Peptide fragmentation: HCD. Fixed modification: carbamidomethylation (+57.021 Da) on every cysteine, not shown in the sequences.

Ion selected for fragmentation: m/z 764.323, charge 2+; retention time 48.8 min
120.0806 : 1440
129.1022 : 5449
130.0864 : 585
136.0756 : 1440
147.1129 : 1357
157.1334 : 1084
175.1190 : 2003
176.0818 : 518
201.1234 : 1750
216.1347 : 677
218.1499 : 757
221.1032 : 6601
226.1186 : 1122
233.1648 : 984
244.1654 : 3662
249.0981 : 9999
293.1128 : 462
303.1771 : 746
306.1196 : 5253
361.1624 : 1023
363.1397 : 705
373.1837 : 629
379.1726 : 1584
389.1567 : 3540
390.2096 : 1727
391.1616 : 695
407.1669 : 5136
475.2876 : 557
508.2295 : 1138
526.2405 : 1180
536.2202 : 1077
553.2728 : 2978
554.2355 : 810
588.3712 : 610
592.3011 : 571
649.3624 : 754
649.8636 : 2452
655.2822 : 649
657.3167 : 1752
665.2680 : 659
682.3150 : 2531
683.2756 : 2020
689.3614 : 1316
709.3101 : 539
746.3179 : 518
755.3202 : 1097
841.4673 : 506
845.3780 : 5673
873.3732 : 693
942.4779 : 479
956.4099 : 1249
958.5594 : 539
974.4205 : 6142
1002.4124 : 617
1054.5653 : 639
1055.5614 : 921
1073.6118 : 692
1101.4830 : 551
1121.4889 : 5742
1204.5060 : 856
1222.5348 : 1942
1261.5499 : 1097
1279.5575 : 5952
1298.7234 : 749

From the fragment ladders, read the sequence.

Converting the precursor at m/z 764.323 (2+) to neutral mass gives 1526.631 Da.

y ladder as read from the C-terminus, with water plus a proton (19.018) as the base:
y1 175.1190: +156.1012 = R
y2 303.1771: +128.0581 = Q
y3 390.2096: +87.0325 = S
y4 553.2728: +163.0632 = Y
y5 682.3150: +129.0422 = E
y6 845.3780: +163.0630 = Y
y7 974.4205: +129.0425 = E
y8 1121.4889: +147.0684 = F
y9 1222.5348: +101.0459 = T
y10 1279.5575: +57.0227 = G
Going from the last y ion to the whole peptide (MH+): 248.08 = a gap consistent with M(+15.99) + T

b series | from N-terminus | start H+ (1.007):
b2 249.0981: +248.0908 = a gap consistent with M(+15.99) + T
b3 306.1196: +57.0215 = G
b4 407.1669: +101.0473 = T
b5 554.2355: +147.0686 = F
b6 683.2756: +129.0401 = E

Together the steps give (248.0908 Da)GTFEYEYSQR, with each open stretch written as its mass.

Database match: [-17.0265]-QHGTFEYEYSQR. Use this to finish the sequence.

The gap of 248.0908 is [-17.0265]-QH, calculated 248.091.
The peptide's calculated mass is 1526.643 Da.

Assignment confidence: high
Ions assigned: 120.0806 immonium F, 136.0756 immonium Y, 175.1190 y1, 221.1032 a2, 249.0981 b2, 293.1128 internal EY, 303.1771 y2, 306.1196 b3, 373.1837 y3-NH3, 379.1726 a4, 389.1567 b4-H2O, 390.2096 y3, 407.1669 b4, 526.2405 a5, 536.2202 b5-H2O, 553.2728 y4, 554.2355 b5, 655.2822 a6, 665.2680 b6-H2O, 682.3150 y5, 683.2756 b6, 755.3202 prec-H2O(2+), 845.3780 y6, 956.4099 y7-H2O, 974.4205 y7, 1121.4889 y8, 1222.5348 y9, 1261.5499 y10-H2O, 1279.5575 y10